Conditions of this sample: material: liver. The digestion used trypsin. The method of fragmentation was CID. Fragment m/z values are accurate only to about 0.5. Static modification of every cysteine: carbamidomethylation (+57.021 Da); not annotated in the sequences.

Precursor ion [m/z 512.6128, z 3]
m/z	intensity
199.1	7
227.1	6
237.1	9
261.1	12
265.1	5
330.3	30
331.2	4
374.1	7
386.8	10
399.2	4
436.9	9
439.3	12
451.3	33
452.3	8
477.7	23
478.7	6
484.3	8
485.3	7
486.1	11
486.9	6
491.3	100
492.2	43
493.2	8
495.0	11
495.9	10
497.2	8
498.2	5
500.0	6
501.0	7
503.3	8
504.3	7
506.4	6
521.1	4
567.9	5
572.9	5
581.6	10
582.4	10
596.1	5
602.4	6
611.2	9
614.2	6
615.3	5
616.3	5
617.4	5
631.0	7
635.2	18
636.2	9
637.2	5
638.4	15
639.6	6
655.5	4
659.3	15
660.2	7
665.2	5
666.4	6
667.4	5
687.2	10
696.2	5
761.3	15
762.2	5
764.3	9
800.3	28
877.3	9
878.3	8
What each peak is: 261.1 -> y3, 521.1 -> y5, 635.2 -> y6, 764.3 -> y7, 877.3 -> y8, 439.3 -> y8++, 399.2 -> b3, 659.3 -> b5, 330.3 -> b5++, 386.8 -> b6++, 451.3 -> b7++, 581.6 -> b9++, 638.4 -> b10++, 636.2 -> y6 M+1, 660.2 -> b5 M+1
Plausible peptides:
- RELLM(ox)LENFIGGK 99%
Modified residues: oxidation on M5; Elemental formula: C68H114N18O20S; Matched intensity: 28%; Bond coverage: 7 of 12; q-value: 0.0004; Measured neutral mass: 1534.817 Da; Order not shown by the fragments: R1-L3, L4-M5, G11-K13